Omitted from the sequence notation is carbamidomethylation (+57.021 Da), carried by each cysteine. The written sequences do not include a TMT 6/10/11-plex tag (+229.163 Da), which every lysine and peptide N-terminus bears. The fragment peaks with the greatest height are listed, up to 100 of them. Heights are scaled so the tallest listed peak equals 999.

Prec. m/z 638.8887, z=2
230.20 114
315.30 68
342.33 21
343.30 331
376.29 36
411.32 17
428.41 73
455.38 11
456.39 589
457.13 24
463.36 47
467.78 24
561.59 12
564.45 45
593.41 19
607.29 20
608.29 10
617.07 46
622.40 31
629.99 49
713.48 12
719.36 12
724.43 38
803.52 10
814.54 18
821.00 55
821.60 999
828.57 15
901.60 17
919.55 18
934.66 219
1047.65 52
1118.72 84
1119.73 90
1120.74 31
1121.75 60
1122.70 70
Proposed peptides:
1. LLPCTSK (prob. 99%)
Mods: only the fixed ones
Precursor mass error: +0.2 ppm
Bond coverage: 6 of 6
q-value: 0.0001
Source protein: Integrator complex subunit 10 (INTS10, Q9NVR2)
Organism: Homo sapiens
Measured neutral mass: 1275.763 Da
Stretches of unproven order: none
Identified fragments:
- y5, 821.60
- b2, 456.39
- b1, 343.30
- y6, 934.66
- a2, 428.41
- a1, 315.30
- p-H2O++, 629.99
- y2, 463.36
- y3, 564.45
- y4, 724.43
- y1, 376.29
- y6++, 467.78
- b5, 814.54
- b6, 901.60
- b4, 713.48

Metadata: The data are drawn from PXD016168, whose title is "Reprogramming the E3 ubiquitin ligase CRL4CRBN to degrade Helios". Sample origin: Homo sapiens. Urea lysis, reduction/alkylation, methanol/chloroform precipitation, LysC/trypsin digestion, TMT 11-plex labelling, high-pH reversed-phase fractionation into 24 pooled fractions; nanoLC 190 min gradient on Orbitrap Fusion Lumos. Sample conditions: run type: fraction series; strain: Jurkat; material: cells; health: T-cell acute lymphoblastic leukemia cell line; time: 4 hours; tmt channels: vehicle (DMSO) x3, ALV1 1 µM, ALV2 1 µM; fraction: 17. Cleaved with trypsin. Instrument = Orbitrap Fusion Lumos; fragmentation = CID. Expect fragment mass errors of up to 0.5 m/z.